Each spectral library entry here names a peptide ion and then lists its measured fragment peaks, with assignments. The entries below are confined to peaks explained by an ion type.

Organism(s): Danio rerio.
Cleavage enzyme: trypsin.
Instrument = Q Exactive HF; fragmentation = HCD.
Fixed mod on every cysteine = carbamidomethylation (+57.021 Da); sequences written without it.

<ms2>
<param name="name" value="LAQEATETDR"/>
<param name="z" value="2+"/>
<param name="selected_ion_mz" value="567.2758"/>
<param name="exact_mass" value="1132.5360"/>
<mz>157.133 185.128 466.209 520.239 621.284 692.324 821.358 949.421</mz>
<height>473 371 1000 433 597 876 880 626</height>
<ion>"a2" "b2" "y8-H2O 2+" "y4" "y5" "y6" "y7" "y8"</ion>
</ms2>
P(correct): 99%